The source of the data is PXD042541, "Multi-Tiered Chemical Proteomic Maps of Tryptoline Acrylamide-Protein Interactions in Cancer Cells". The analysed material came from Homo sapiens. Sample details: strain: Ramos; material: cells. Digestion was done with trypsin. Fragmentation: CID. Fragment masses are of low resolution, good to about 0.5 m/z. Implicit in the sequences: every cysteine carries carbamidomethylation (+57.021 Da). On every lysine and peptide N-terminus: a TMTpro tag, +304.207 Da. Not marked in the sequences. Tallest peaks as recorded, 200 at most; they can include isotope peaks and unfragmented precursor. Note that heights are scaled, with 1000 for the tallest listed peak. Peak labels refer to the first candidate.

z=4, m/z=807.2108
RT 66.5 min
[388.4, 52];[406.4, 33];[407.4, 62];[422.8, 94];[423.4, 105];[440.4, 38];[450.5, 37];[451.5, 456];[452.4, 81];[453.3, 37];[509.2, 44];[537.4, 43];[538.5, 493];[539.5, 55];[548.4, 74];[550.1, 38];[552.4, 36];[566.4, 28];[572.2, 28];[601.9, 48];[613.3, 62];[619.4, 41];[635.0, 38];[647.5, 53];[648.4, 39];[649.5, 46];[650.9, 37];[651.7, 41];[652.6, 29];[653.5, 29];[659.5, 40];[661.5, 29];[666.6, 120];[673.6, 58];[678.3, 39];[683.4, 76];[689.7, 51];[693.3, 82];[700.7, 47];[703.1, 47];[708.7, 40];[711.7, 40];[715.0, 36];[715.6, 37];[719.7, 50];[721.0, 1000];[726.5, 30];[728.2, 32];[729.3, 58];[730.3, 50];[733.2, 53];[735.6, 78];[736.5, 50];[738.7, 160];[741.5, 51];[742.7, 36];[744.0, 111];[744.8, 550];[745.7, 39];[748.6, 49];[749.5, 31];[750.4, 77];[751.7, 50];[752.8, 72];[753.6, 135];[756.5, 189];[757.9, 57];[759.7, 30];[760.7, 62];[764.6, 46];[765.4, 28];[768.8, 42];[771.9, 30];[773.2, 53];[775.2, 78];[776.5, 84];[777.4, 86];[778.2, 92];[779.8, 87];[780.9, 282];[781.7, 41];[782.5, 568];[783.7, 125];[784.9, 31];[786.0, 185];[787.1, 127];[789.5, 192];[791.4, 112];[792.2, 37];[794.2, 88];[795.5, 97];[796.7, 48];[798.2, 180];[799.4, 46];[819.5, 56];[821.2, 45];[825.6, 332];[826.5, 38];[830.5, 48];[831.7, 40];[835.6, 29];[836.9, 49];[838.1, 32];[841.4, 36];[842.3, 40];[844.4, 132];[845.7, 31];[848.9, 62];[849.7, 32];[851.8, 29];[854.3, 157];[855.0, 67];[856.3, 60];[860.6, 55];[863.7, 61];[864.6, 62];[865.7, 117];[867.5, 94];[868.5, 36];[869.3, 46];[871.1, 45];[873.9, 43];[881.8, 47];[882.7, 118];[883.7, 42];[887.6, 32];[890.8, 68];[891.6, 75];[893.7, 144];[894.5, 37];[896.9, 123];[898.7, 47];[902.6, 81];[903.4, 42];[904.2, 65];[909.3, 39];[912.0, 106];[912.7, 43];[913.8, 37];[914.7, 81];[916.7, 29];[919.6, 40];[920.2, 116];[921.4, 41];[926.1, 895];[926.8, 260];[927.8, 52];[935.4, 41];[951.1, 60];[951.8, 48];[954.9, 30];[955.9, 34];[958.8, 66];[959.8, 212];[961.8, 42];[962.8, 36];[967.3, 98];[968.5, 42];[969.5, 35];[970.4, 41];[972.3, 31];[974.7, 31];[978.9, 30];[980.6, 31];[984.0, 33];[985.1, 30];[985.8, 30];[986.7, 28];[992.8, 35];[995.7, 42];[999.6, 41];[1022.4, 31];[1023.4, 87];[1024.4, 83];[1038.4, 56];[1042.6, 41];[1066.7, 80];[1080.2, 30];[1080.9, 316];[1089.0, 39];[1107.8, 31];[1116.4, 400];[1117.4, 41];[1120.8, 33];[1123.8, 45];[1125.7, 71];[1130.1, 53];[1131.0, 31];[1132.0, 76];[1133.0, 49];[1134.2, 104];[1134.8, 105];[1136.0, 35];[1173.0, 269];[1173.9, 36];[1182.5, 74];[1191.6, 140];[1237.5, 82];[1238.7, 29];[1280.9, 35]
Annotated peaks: 451.5 y1 | 538.5 y2 | 666.6 y3 | 753.6 y4 | 882.7 y5 | 995.7 y6 | 1134.2 y15²⁺ | 406.4 b1 | 673.6 b4 | 959.8 b7 | 902.6 b12²⁺ | 967.3 b13²⁺ | 1080.9 b15²⁺ | 1116.4 b16²⁺ | 1173.0 b17²⁺ | 1237.5 b18²⁺ | 893.7 b12-H2O²⁺ | 452.4 y1 iso1 | 539.5 y2 iso1 | 883.7 y5 iso1
Best candidate: TGPLSAQPSVEKENLAIESQSK
Certainty: 99%
Formula: C122[13C]21H240N30[15N]6O46 | Calculated mass: 3224.8074 Da | Protein match: Centromere protein U (CENPU, Q71F23) | Location: 186-207 | Observed mass: 3224.814 Da